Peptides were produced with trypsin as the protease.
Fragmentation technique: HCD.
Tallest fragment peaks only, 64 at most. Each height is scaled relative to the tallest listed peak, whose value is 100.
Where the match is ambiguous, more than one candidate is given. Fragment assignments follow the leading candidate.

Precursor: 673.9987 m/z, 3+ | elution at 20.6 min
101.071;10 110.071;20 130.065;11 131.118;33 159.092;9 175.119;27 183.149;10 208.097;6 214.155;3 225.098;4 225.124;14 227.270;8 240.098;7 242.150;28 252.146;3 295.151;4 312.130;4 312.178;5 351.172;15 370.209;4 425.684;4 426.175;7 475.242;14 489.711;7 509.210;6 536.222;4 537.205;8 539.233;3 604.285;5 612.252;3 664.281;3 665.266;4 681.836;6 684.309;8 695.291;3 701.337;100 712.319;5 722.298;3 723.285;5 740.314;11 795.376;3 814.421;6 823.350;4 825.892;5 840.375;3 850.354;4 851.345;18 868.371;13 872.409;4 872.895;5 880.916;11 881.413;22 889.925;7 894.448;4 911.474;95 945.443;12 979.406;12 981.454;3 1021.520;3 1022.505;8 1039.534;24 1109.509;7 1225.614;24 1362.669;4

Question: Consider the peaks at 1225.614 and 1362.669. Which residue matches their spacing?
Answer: The spacing comes out at 137.055. That corresponds to histidine (H), residue mass 137.059.

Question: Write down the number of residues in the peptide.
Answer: 16 residues in total.

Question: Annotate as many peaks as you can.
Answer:
175.12: y1+ +R
312.18: y2+ +H
475.24: y3+ +Y
604.29: y4+ +E
701.34: y5+ +P
351.17: y5++
814.42: y6+ +L
911.47: y7+ +P
1039.53: y8+ +Q
1225.61: y9+ +W
1362.67: y10+ +H
681.84: y10++
825.89: y13++ +NSS
889.93: y14++ +Q
242.15: b2+ +IQ
370.21: b3+ +Q
795.38: b7+
981.45: b8+ +W
1109.51: b9+ +Q
295.15: y2-NH3+
684.31: y5-NH3+
894.45: y7-NH3+
1021.52: y8-H2O+
1022.51: y8-NH3+
880.92: y14-H2O++
881.41: y14-NH3++
945.44: y15-NH3++
225.12: b2-NH3+
214.16: a2+
225.10: SH internal
312.13: SSH internal
426.18: NSSH internal
539.23: SHWQ internal
101.07: imm Q
110.07: imm H
159.09: imm W

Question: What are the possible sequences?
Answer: IQQNSSHWQPLPEYHR (confidence 0.99)

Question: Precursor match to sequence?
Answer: Calculated m/z 673.9976 implies an error of +1.6 ppm.

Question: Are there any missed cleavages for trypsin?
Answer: No site was missed.

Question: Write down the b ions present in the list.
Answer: b2, b3, b7, b8 and b9.